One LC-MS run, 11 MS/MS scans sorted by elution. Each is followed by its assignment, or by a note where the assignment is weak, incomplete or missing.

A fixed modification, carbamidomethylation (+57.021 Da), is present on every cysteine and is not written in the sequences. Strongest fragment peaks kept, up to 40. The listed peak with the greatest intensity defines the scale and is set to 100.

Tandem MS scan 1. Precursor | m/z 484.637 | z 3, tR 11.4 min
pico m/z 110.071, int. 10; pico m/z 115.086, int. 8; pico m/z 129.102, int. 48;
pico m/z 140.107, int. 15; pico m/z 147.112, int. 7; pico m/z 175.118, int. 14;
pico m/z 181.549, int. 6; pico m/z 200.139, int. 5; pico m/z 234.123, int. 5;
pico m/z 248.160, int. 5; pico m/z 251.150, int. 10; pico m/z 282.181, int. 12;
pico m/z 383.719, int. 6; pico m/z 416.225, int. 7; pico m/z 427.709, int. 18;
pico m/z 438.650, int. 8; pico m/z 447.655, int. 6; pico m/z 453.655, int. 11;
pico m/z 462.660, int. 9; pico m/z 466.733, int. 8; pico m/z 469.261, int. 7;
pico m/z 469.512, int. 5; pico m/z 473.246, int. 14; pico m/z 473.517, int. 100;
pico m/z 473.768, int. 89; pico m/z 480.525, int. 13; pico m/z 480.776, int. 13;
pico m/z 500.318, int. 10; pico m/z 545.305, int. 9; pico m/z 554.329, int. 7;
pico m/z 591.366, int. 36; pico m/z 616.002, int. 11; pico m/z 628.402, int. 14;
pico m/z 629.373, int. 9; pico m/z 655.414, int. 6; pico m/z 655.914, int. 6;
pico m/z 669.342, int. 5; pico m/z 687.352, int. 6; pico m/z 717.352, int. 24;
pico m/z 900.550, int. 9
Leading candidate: AAKPK(+56.03)SGKPK(+56.03)VTK
Certainty: 35%
Annotated peaks:
ion	m/z
y1	147.112
y2	248.160
y5	628.402
y8	900.550
y10++	591.366
y11++	655.414
y1-H2O	129.102
a2	115.086
y11++ iso1	655.914

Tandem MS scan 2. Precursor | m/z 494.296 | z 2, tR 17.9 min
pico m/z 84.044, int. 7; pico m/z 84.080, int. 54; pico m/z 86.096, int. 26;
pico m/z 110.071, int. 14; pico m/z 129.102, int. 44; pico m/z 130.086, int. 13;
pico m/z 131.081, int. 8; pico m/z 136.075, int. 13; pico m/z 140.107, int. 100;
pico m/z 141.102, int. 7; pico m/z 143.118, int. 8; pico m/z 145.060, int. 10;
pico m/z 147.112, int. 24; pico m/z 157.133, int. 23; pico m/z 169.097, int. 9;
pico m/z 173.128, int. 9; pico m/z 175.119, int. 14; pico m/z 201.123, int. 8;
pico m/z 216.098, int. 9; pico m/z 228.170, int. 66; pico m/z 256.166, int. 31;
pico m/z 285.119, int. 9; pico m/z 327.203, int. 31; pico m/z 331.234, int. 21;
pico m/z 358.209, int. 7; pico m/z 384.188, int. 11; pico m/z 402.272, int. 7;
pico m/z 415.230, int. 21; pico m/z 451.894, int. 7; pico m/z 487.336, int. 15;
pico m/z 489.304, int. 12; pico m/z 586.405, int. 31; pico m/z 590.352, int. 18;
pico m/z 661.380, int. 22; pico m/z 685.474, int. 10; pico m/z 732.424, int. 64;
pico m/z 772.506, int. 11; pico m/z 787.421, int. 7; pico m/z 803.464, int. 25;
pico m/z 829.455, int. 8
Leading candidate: K(+56.03)AAATSAK(+56.03)K
Certainty: 85%
PTMs: propionylation on K1 and propionylation on K8 | Species: Homo sapiens | Order taken from the database: none
Annotated peaks:
ion	m/z
y1	147.112
y2	331.234
y3	402.272
y4	489.304
y5	590.352
y7	732.424
y8	803.464
b2	256.166
b3	327.203
y1-H2O	129.102
y1-NH3	130.086
a1	157.133
a2	228.170
immonium K-NH3	84.080

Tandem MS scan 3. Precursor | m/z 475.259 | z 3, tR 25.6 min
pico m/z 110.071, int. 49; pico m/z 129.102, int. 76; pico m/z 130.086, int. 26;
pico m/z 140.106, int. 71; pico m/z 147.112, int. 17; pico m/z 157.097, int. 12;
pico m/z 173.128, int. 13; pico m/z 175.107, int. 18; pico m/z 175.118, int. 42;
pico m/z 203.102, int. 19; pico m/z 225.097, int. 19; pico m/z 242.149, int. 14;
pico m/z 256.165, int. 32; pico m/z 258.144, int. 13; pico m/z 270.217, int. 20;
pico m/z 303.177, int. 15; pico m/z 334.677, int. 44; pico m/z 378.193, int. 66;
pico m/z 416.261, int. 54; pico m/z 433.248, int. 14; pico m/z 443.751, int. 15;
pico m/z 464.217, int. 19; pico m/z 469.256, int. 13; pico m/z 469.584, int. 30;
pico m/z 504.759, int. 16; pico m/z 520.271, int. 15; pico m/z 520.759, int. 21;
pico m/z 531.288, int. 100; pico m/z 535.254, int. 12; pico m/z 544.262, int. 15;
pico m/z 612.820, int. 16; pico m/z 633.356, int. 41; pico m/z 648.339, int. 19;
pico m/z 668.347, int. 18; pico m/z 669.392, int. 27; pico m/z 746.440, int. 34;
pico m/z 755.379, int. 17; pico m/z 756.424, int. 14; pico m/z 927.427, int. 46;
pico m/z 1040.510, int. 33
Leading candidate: KAK(+56.03)LGDSHDLQR
Certainty: 90%
PTMs: propionylation on K3 | Species: Homo sapiens | Order taken from the database: G5-D6
Annotated peaks:
ion	m/z
y1	175.118
y2	303.177
y3	416.261
y4	531.288
y5	668.347
y5++	334.677
y6	755.379
y6++	378.193
y8	927.427
y8++	464.217
y9	1040.510
y9++	520.759
y10++	612.820
y11++	648.339
b6	669.392
b7	756.424
b9++	504.759
p-H2O+++	469.256
p-NH3+++	469.584
internal SH	225.097
internal LQ	242.149
internal AK(+56.03)	256.165
immonium H	110.071

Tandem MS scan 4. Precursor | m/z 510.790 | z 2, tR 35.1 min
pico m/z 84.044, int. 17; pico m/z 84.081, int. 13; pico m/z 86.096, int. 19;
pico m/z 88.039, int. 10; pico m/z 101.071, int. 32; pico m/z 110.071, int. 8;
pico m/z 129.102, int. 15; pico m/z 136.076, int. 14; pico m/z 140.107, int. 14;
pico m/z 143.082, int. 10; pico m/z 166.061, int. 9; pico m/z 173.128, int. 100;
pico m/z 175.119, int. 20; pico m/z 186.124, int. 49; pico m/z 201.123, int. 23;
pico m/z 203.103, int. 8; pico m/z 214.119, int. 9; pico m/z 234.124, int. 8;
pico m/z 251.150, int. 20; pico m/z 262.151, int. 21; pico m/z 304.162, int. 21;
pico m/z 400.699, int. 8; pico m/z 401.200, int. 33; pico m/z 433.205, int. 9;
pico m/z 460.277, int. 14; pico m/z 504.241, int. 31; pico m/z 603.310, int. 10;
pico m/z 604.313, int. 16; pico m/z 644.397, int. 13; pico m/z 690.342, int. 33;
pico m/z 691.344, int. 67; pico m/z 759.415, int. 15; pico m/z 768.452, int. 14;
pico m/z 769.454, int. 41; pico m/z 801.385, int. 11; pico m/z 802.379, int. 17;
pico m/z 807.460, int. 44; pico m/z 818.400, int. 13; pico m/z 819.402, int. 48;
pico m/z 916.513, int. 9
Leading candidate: NVYK(+56.03)K(+56.03)EK
Certainty: 50%
Annotated peaks:
ion	m/z
y3	460.277
y4	644.397
y5	807.460
b2	214.119
y1-H2O	129.102
a2	186.124
immonium E-H2O	84.044
immonium K-NH3	84.081
immonium Y	136.076

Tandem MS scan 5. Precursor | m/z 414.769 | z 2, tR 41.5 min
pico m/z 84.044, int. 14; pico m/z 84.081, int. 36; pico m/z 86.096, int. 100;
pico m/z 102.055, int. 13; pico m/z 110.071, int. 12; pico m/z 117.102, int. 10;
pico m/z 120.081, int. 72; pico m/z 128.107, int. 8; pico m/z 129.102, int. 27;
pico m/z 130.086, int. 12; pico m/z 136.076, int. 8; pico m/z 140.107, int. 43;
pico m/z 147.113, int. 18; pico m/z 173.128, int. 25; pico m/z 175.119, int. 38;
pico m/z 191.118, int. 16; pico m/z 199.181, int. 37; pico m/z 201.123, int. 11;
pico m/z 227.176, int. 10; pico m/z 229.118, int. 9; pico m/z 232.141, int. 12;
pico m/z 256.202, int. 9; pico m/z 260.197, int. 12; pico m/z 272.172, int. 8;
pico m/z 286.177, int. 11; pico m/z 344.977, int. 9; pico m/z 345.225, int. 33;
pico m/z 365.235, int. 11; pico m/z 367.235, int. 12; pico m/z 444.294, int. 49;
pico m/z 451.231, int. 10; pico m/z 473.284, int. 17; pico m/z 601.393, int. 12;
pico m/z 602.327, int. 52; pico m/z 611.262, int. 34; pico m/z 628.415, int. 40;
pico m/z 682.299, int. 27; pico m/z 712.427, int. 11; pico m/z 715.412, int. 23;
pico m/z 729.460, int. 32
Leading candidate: VTK(+56.03)VLGR
Certainty: 90%
PTMs: propionylation on K3 | Species: Homo sapiens | Order taken from the database: none
Annotated peaks:
ion	m/z
y1	175.119
y2	232.141
y3	345.225
y4	444.294
y5	628.415
y6	729.460
y6++	365.235
b2	201.123
b3-H2O	367.235
a2	173.128
immonium L/I	86.096

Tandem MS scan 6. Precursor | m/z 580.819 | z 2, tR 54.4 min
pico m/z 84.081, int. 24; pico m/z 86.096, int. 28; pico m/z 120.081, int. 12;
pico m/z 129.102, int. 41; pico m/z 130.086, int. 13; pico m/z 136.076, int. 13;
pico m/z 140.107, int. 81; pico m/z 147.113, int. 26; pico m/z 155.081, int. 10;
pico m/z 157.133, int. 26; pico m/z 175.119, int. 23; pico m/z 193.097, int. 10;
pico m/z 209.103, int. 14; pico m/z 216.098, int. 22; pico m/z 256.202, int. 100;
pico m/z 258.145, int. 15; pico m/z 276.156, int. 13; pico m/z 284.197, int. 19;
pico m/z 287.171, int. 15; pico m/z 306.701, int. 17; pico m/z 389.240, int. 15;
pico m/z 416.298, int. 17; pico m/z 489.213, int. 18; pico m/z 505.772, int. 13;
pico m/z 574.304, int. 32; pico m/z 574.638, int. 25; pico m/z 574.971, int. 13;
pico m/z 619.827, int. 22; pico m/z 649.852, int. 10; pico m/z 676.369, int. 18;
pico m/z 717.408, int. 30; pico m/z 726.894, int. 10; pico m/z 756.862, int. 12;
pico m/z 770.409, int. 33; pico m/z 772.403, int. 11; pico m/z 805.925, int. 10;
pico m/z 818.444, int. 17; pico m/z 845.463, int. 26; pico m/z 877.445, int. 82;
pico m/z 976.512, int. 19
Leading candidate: K(+56.03)VCTNIIEK
Certainty: 85%
PTMs: propionylation on K1 | Species: Homo sapiens | Order taken from the database: T4-I6
Annotated peaks:
ion	m/z
y1	147.113
y2	276.156
y3	389.240
y6	717.408
y7	877.445
y8	976.512
b2	284.197
b6	772.403
y1-H2O	129.102
y1-NH3	130.086
y2-H2O	258.145
a1	157.133
a2	256.202
internal TN	216.098
internal CTNI	489.213
immonium K-NH3	84.081
immonium L/I	86.096

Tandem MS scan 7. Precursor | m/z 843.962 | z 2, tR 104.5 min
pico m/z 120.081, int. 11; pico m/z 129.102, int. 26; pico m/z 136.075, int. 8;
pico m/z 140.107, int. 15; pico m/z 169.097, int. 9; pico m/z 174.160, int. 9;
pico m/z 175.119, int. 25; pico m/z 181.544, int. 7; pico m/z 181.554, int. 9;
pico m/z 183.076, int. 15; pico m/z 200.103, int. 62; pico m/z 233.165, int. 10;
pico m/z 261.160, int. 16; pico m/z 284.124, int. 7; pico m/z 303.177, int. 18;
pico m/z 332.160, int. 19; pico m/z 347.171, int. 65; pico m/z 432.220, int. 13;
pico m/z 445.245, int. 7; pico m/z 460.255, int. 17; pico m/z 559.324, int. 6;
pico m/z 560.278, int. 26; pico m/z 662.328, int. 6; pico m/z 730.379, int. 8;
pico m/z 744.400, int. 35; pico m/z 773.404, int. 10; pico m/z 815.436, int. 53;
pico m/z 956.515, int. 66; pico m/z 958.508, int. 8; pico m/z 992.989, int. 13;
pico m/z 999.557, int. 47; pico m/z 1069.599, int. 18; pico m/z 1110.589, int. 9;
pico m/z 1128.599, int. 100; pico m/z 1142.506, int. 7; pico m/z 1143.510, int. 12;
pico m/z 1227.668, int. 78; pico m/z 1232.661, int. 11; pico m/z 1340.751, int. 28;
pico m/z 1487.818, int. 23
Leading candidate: AQFLVEK(+56.03)AK(+56.03)QEQR
Certainty: 90%
PTMs: propionylation on K7 and propionylation on K9 | Species: Homo sapiens | Order taken from the database: A1-Q2
Annotated peaks:
ion	m/z
y1	175.119
y2	303.177
y3	432.220
y4	560.278
y5	744.400
y6	815.436
y7	999.557
y8	1128.599
y9	1227.668
y10	1340.751
y11	1487.818
b2	200.103
b3	347.171
b4	460.255
b5	559.324
y8-H2O	1110.589
b2-NH3	183.076
internal FL-CO	233.165
internal FL	261.160
immonium F	120.081

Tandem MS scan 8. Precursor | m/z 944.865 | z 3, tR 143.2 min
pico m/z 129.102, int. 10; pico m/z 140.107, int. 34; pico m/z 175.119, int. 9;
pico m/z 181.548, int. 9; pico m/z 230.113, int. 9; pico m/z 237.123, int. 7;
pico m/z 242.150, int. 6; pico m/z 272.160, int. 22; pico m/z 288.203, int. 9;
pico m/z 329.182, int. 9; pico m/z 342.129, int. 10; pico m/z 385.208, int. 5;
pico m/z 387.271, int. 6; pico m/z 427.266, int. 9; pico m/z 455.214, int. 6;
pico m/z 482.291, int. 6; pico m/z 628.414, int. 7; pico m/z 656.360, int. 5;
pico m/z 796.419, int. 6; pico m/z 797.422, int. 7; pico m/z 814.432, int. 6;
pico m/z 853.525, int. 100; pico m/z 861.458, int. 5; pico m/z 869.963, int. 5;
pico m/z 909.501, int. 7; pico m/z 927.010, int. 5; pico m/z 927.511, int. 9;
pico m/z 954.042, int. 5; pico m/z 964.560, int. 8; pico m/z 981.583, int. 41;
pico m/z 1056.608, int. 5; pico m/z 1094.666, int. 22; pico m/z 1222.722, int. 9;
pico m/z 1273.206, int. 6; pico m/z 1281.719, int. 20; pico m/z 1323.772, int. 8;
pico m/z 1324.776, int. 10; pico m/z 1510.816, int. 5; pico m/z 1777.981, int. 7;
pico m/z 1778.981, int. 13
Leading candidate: SK(+56.03)GTAEK(+56.03)LKPEDITQIQPQQLVLR
Certainty: 90%
PTMs: propionylation on K2 and propionylation on K7 | Species: Homo sapiens | Order taken from the database: S1-K2, T4-K7, P10-I13, P18-Q19, Q20-L21
Annotated peaks:
ion	m/z
y1	175.119
y2	288.203
y3	387.271
y5	628.414
y7	853.525
y7++	427.266
y8	981.583
y9	1094.666
y10	1222.722
y11	1323.772
y15	1777.981
b2	272.160
b3	329.182
b7	814.432
b8	927.511
b15++	869.963
b22++	1273.206
y8-NH3	964.560
b7-H2O	796.419
b8-H2O	909.501
b14-NH3++	797.422
b15-NH3++	861.458
internal TQ	230.113
internal K(+56.03)G	242.150
internal PED	342.129
internal AEK(+56.03)	385.208
internal PEDI	455.214
y11 iso1	1324.776
y15 iso1	1778.981

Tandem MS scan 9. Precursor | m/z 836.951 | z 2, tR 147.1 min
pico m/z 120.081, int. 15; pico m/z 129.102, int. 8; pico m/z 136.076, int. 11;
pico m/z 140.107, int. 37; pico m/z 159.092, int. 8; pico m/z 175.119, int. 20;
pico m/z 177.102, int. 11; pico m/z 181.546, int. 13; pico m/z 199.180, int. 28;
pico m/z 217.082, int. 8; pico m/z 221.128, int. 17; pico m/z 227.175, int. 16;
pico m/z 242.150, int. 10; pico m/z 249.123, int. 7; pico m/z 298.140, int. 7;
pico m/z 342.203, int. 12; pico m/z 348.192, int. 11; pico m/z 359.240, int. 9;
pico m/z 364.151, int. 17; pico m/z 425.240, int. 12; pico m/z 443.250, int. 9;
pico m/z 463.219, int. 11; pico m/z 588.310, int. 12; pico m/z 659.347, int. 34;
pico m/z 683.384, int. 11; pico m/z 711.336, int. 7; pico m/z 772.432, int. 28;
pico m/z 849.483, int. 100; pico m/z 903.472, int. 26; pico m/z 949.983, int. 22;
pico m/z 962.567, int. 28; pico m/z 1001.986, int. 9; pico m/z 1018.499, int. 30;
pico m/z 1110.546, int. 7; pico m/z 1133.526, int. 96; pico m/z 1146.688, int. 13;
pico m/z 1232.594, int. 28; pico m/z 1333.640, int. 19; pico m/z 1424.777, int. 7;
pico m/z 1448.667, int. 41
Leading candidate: TFDYK(+56.03)IPYTTVLR
Certainty: 90%
PTMs: propionylation on K5 | Species: Homo sapiens | Order taken from the database: T1-F2, P7-L12
Annotated peaks:
ion	m/z
y1	175.119
y7	849.483
y8	962.567
y9	1146.688
y11	1424.777
b2	249.123
b3	364.151
b5	711.336
a2	221.128
internal DYK(+56.03)	463.219
immonium F	120.081
immonium Y	136.076

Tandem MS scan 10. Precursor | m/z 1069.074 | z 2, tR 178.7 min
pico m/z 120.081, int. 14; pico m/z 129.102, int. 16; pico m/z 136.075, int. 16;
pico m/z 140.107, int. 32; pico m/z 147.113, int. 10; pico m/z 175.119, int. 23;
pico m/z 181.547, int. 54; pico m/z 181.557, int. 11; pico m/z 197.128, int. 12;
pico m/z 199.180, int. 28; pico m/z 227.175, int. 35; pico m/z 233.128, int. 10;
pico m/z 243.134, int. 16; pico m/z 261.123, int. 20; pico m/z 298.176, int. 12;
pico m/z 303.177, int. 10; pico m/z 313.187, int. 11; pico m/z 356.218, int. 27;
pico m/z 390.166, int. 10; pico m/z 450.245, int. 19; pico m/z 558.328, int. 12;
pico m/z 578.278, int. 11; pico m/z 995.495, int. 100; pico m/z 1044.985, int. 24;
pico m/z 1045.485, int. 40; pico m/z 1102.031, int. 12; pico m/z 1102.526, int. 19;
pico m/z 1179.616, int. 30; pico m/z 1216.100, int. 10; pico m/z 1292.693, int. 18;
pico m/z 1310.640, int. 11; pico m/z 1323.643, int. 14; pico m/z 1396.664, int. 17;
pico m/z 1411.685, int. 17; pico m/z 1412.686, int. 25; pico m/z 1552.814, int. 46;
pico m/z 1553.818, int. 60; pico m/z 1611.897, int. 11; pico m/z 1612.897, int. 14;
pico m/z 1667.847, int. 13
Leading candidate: LLEIDPYLK(+56.03)PYAVDFQR via the M+1 peak
Certainty: 90%
PTMs: propionylation on K9 | Species: Homo sapiens | Order taken from the database: P6-Y7, P10-D14
Annotated peaks:
ion	m/z
y1	175.119
y2	303.177
y3	450.245
y8	995.495
y9	1179.616
y10	1292.693
y12	1552.814
y13	1667.847
b2	227.175
b3	356.218
a2	199.180
internal PY-CO	233.128
internal LE	243.134
internal PY	261.123
internal PYLK(+56.03)	558.328
immonium F	120.081
immonium Y	136.075
y12 iso1	1553.818

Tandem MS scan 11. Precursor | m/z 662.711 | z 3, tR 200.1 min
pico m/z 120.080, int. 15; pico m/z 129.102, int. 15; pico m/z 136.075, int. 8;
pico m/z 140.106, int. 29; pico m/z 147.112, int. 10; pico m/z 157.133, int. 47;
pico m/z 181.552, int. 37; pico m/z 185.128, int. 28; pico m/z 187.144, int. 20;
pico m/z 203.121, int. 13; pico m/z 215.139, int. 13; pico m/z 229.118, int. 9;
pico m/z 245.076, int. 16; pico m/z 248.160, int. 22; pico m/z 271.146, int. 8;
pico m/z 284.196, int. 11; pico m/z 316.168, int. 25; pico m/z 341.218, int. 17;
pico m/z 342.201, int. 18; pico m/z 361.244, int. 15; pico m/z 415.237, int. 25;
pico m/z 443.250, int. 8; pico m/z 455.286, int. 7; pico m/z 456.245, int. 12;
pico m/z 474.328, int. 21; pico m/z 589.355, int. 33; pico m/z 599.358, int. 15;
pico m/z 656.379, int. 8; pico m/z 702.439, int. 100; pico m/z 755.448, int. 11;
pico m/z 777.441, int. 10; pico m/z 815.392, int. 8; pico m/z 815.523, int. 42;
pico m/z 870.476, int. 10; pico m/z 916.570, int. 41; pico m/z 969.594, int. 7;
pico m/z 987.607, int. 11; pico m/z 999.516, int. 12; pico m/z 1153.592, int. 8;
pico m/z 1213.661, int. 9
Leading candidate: AIMVK(+56.03)GVDEATIIDILTK
Certainty: 90%
PTMs: propionylation on K5 | Species: Homo sapiens | Order taken from the database: A1-I2
Annotated peaks:
ion	m/z
y1	147.112
y2	248.160
y3	361.244
y4	474.328
y5	589.355
y6	702.439
y7	815.523
y8	916.570
y9	987.607
b2	185.128
b3	316.168
b4	415.237
b5	599.358
b6	656.379
b7	755.448
b8	870.476
b9	999.516
y1-H2O	129.102
y9-H2O	969.594
y11-H2O	1213.661
y14-H2O++	777.441
b11-H2O	1153.592
a2	157.133
internal TI-CO	187.144
internal TI	215.139
internal ID	229.118
internal DE	245.076
internal VK(+56.03)	284.196
internal VK(+56.03)G	341.218
internal IID	342.201
internal TIID	443.250
internal IIDI	455.286
internal K(+56.03)GVD	456.245

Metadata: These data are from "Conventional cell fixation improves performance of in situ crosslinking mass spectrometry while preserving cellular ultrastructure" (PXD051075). Organisms in this study: Escherichia coli and Homo sapiens. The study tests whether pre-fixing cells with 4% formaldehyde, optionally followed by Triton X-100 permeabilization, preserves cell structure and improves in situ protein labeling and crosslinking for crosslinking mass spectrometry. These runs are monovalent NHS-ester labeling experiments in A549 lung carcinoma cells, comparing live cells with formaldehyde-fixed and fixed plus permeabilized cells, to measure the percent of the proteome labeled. For digestion, trypsin was used. Instrument = Orbitrap Eclipse; fragmentation = HCD.